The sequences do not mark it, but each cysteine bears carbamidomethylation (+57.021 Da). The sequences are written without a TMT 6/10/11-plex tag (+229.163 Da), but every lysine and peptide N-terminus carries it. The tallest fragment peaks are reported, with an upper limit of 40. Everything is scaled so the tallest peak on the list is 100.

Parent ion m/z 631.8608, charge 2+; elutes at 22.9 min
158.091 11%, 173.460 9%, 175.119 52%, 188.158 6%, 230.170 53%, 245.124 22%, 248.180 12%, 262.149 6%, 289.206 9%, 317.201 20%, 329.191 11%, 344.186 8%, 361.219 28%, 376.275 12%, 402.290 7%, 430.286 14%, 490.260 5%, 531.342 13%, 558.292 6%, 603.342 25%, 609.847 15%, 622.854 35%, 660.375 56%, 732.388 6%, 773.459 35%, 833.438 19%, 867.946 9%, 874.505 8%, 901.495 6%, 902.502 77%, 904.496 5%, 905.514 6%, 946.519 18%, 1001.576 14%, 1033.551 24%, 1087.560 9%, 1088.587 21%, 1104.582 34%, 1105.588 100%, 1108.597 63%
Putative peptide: SLTELEVSR - firm, 99%
Formula: C51[13C]4H96N13[15N]O19
Assigned peaks:
158.091 11% (y1-17), 173.460 9% (?), 175.119 52% (y1), 188.158 6% (?), 230.170 53% (intact tag), 245.124 22% (y2-17), 248.180 12% (?), 262.149 6% (y2), 289.206 9% (a1), 317.201 20% (b1), 329.191 11% (?), 344.186 8% (?), 361.219 28% (y3), 376.275 12% (?), 402.290 7% (a2), 430.286 14% (b2), 490.260 5% (y4), 531.342 13% (?), 558.292 6% (?), 603.342 25% (y5), 609.847 15% (?), 622.854 35% (p-18^2+), 660.375 56% (b4), 732.388 6% (y6), 773.459 35% (b5), 833.438 19% (y7), 867.946 9% (?), 874.505 8% (a6), 901.495 6% (?), 902.502 77% (b6), 904.496 5% (?), 905.514 6% (?), 946.519 18% (y8), 1001.576 14% (b7), 1033.551 24% (?), 1087.560 9% (?), 1088.587 21% (?), 1104.582 34% (?), 1105.588 100% (?), 1108.597 63% (?)

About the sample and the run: The sample was obtained from Arabidopsis thaliana. Experimental condition: material: seedling. The sample was digested using trypsin. The measurements used Q Exactive as the mass spectrometer and HCD for fragmentation.